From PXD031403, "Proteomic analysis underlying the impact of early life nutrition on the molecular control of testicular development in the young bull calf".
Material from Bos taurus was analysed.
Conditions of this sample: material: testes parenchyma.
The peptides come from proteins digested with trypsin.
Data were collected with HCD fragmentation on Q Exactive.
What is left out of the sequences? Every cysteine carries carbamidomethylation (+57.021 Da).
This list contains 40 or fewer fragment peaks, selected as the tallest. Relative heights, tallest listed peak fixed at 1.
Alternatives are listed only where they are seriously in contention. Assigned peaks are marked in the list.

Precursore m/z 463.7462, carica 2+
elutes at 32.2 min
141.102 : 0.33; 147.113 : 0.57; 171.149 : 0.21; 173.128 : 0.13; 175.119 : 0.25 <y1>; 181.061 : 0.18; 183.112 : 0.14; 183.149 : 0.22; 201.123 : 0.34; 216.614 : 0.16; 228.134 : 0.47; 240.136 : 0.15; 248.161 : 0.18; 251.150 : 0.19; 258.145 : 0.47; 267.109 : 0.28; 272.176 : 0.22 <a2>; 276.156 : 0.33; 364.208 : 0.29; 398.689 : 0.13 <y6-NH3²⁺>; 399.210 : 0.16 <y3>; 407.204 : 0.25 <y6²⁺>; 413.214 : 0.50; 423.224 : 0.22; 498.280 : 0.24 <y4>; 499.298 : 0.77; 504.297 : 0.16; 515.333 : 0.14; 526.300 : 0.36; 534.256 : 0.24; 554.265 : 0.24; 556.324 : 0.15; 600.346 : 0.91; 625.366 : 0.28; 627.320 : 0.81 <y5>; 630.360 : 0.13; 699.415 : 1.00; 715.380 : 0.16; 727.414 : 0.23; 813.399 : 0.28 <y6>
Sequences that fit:
1. LWEVHSR, fairly high, 90%
PTMs: none | Formula: C42H63N13O11 | Calculated mass: 925.4770 Da | Share of listed intensity explained: 19% | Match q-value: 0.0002 | Taxon: Bos taurus | Residues whose order the peaks leave open: H5-S6